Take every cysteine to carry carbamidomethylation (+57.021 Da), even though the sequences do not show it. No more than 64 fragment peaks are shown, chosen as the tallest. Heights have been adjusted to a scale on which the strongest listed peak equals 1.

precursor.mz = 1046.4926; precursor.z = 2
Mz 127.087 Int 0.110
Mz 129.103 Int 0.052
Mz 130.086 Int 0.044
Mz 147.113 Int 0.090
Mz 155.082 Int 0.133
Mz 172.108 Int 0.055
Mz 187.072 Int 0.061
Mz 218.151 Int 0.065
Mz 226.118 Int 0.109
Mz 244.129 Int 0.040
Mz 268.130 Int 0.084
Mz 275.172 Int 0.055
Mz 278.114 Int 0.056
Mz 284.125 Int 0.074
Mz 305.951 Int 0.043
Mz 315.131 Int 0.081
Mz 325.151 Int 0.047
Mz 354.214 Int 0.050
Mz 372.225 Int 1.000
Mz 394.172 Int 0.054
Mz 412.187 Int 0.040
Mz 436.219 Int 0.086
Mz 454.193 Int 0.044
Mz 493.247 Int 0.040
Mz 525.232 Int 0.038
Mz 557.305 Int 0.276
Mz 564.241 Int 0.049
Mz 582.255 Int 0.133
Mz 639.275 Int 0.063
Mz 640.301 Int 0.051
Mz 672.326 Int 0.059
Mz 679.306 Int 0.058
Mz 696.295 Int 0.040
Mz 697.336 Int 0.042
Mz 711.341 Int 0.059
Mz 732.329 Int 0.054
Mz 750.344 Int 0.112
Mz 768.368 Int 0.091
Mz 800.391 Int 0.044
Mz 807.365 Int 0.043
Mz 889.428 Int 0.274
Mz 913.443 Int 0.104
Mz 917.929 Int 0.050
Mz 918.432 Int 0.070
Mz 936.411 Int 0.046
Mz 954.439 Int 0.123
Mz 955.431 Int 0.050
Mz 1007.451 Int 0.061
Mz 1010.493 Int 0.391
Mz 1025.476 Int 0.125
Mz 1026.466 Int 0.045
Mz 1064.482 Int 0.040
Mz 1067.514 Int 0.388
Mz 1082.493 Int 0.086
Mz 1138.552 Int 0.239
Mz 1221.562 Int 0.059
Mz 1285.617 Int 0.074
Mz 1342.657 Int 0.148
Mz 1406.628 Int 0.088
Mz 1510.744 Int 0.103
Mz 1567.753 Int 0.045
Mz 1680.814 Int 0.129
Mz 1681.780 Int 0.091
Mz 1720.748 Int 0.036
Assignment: MMPHANKVTQTFGENMQK (confidence 0.55)
Peak identities: y1 at 147.113, y2 at 275.172, y8 at 954.439, y9 at 1082.493, b9 at 1010.493, b10 at 1138.552, y1-H2O at 129.103, y1-NH3 at 130.086, y9-H2O at 1064.482

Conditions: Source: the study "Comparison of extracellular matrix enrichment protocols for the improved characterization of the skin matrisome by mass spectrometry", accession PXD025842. The sample comes from Mus musculus. The study compares four protocols for enriching extracellular matrix proteins from mouse back skin (compartmental enrichment, chemical decellularization, enzymatic decellularization with phospholipase A2, and detergent solubility profiling) against total skin lysates. Each protocol yields several sequential extraction-buffer fractions plus an insoluble pellet, all analysed by proteomics. Three mice were processed in parallel with all protocols. The sample: material: back skin; extract: enzymatic decellularization (phospholipase A2). The peptides result from digestion with trypsin. Instrument for these spectra: Q Exactive HF.